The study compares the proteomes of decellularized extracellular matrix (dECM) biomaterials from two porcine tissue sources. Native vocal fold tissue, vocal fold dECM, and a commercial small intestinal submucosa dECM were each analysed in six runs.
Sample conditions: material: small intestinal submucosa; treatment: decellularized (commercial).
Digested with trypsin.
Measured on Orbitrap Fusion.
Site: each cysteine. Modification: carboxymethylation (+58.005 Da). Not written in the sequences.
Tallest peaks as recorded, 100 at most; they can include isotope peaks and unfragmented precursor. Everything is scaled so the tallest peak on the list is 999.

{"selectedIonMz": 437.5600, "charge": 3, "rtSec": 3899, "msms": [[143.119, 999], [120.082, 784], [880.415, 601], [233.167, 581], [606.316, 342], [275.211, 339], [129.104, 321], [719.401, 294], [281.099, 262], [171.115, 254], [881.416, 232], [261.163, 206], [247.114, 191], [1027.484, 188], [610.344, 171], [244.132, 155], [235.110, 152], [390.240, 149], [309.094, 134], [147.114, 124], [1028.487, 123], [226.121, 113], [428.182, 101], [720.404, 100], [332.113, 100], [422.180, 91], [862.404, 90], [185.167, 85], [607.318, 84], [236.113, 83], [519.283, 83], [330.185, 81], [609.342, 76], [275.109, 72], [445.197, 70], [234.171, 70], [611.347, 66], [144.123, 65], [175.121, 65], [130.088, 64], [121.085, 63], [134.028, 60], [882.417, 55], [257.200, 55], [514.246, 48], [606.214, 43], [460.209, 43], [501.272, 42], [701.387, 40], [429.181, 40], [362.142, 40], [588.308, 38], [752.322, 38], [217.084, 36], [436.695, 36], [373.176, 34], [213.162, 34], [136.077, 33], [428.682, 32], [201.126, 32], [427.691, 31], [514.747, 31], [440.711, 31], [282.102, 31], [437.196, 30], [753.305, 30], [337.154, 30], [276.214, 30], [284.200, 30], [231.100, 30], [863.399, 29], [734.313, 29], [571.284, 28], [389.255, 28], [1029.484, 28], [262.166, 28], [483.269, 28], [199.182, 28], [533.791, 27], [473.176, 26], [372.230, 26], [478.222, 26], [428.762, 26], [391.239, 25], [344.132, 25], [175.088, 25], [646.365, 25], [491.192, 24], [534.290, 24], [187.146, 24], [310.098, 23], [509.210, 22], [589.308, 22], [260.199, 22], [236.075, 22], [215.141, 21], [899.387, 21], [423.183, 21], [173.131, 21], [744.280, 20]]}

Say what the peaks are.
- 147.114: y1
- 275.211: y2
- 390.240: y3
- 519.283: y4
- 606.316: y5
- 719.401: y6
- 880.415: y7
- 440.711: y7++
- 1027.484: y8
- 514.246: y8++
- 171.115: b2
- 284.200: b3
- 129.104: y1-H2O
- 130.088: y1-NH3
- 257.200: y2-H2O
- 372.230: y3-H2O
- 501.272: y4-H2O
- 588.308: y5-H2O
- 701.387: y6-H2O
- 862.404: y7-H2O
- 143.119: a2
- 173.131: internal LS-CO
- 185.167: internal VL-CO
- 201.126: internal LS
- 213.162: internal VL
- 217.084: internal SE
- 233.167: internal LF-CO
- 244.132: internal DK
- 247.114: internal CL-CO
- 261.163: internal LF
- 275.109: internal CL
- 281.099: internal FC-CO
- 309.094: internal FC
- 332.113: internal SED
- 344.132: internal CLS-H2O
- 362.142: internal CLS
- 373.176: internal EDK
- 422.180: internal LFC
- 445.197: internal LSED
- 460.209: internal SEDK
- 509.210: internal FCLS
- 120.082: imm. F
- 121.085: imm. F 13C
- 144.123: a2 13C
- 234.171: internal LF-CO 13C
- 262.166: internal LF 13C
- 276.214: y2 13C
- 282.102: internal FC-CO 13C
- 310.098: internal FC 13C
- 423.183: internal LFC 13C
- 514.747: y8++ 13C
- 589.308: y5-H2O 13C
- 607.318: y5 13C
- 720.404: y6 13C
- 881.416: y7 13C
- 882.417: y7 13C2
- 1028.487: y8 13C
- 1029.484: y8 13C2

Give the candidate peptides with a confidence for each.
* AVLFCLSEDKK (prob. 0.99)

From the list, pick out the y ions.
y1, y2, y3, y4, y5, y6, y7 and y8.

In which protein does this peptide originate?
Cofilin-1 (CFL1, P10668), residues 35 to 45 (shared; other genes: 8).

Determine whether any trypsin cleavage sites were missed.
1 found, after K10.

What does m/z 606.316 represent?
What appears at m/z 606.316 is y5, namely the last 5 residues (SEDKK), charge 1+.